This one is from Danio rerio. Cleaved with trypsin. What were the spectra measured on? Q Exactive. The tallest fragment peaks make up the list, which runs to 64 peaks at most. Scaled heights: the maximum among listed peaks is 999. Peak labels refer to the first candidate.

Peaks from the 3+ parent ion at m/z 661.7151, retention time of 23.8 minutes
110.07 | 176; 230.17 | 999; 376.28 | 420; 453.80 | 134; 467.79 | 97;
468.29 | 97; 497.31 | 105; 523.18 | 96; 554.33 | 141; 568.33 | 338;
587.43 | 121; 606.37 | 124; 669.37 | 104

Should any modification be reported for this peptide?
Yes, this peptide carries a TMT 6/10/11-plex tag on the N-terminus, a TMT 6/10/11-plex tag on K1 and a TMT 6/10/11-plex tag on K11.

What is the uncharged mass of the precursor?
1982.123 Da = 3 × (m/z − 1.00728).

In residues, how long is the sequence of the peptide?
11 amino acid residues.

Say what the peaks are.
376.28 (y1 +K[TMT6plex]); 606.37 (y3 +ET); 587.43 (b1 +[TMT6plex]-K[TMT6plex]); 467.79 (b4 2+ +AFE); 568.33 (b6 2+ +SN); 230.17 (whole tag); 468.29 (b4 2+ M+1)

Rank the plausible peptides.
[TMT6plex]-K[TMT6plex]AFESNIEETK[TMT6plex] - 99%

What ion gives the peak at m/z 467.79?
m/z 467.79 = b4 2+; the first 4 residues (KAFE), charge 2+.

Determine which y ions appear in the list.
y1 and y3.

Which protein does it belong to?
Apolipoprotein A-Ia (apoa1a, O42363), residues 170 to 180.